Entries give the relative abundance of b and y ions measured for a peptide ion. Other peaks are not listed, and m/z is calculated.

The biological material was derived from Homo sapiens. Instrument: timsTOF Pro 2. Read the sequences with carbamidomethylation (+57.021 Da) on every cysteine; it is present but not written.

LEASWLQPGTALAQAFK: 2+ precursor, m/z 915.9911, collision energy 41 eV
314.171 (I=30) = b3
401.203 (I=21) = b4
493.277 (I=54) = y4
564.314 (I=25) = y5
587.282 (I=51) = b5
677.398 (I=36) = y6
700.366 (I=70) = b6
748.435 (I=31) = y7
828.425 (I=29) = b7
849.483 (I=22) = y8
906.504 (I=18) = y9
1003.557 (I=100) = y10
1131.616 (I=28) = y11
1244.700 (I=41) = y12
1517.811 (I=42) = y14

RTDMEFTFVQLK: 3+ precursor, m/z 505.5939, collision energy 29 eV
260.197 (I=39) = y2
373.183 (I=85) = b3
388.255 (I=18) = y3
441.195 (I=64) = b7^2+
487.324 (I=88) = y4
504.223 (I=56) = b4
633.266 (I=74) = b5
634.392 (I=96) = y5
735.440 (I=80) = y6
780.334 (I=44) = b6
881.382 (I=100) = b7
882.508 (I=26) = y7

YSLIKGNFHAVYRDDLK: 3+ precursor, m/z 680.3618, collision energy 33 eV
260.197 (I=33) = y2
364.187 (I=72) = b3
375.224 (I=39) = y3
477.271 (I=44) = b4
490.264 (I=45) = y8^2+
530.782 (I=44) = b9^2+
558.793 (I=65) = y9^2+
566.301 (I=40) = b10^2+
632.328 (I=63) = y10^2+
646.352 (I=16) = y5
689.349 (I=47) = y11^2+
717.860 (I=55) = y12^2+
775.417 (I=21) = b13^2+
781.907 (I=88) = y13^2+
809.415 (I=34) = y6
832.931 (I=14) = b14^2+
838.449 (I=100) = y14^2+
890.444 (I=79) = b15^2+
894.991 (I=33) = y15^2+
908.484 (I=28) = y7
923.499 (I=17) = b8
938.507 (I=56) = y16^2+
946.986 (I=34) = b16^2+
979.521 (I=11) = y8
1116.580 (I=11) = y9
1434.712 (I=11) = y12

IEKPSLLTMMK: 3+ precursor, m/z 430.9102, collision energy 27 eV
243.134 (I=100) = b2
371.229 (I=87) = b3
409.194 (I=76) = y3
510.241 (I=97) = y4
555.314 (I=70) = b5
623.326 (I=64) = y5
668.398 (I=26) = b6
920.494 (I=43) = y8

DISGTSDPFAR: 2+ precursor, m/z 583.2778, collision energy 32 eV
490.277 (I=30) = y4
605.304 (I=70) = y5
692.336 (I=54) = y6
773.331 (I=12) = b8
793.384 (I=100) = y7
850.405 (I=81) = y8
937.437 (I=25) = y9
991.437 (I=42) = b10

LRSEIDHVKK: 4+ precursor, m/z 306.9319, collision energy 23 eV
256.171 (I=83) = y4^2+
270.192 (I=67) = b2
275.208 (I=62) = y2
370.227 (I=100) = y6^2+
374.276 (I=43) = y3
486.267 (I=70) = b4
511.335 (I=62) = y4
626.362 (I=46) = y5
714.378 (I=46) = b6

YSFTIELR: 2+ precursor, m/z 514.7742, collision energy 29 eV
288.203 (I=17) = y2
417.246 (I=26) = y3
499.219 (I=12) = b4
530.330 (I=36) = y4
631.377 (I=100) = y5
778.446 (I=54) = y6
865.478 (I=36) = y7

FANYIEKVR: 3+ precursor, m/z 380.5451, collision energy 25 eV
219.113 (I=51) = b2
404.240 (I=98) = y6^2+
461.261 (I=100) = y7^2+
496.780 (I=51) = y8^2+
531.325 (I=64) = y4
644.409 (I=50) = y5
738.346 (I=73) = b6
807.472 (I=42) = y6
921.515 (I=42) = y7

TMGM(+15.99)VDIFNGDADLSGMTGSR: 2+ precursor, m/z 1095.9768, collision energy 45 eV
420.220 (I=42) = y4
437.152 (I=16) = b4
536.221 (I=26) = b5
551.261 (I=32) = y5
608.282 (I=27) = y6
651.248 (I=51) = b6
695.314 (I=33) = y7
764.332 (I=100) = b7
808.398 (I=30) = y8
911.400 (I=30) = b8
923.425 (I=15) = y9
1025.443 (I=40) = b9
1109.489 (I=12) = y11
1166.511 (I=29) = y12
1197.491 (I=7) = b11
1280.554 (I=24) = y13
1427.622 (I=14) = y14

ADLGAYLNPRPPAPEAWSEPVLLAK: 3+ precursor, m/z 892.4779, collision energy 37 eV
428.214 (I=67) = b5
591.277 (I=25) = b6
640.439 (I=43) = y6
704.361 (I=59) = b7
802.938 (I=65) = y15^2+
818.404 (I=42) = b8
856.514 (I=44) = y8
929.515 (I=59) = y17^2+
986.536 (I=88) = y18^2+
1042.593 (I=20) = y9
1043.078 (I=43) = y19^2+
1124.610 (I=88) = y20^2+
1188.639 (I=38) = y22^2+
1242.673 (I=100) = y11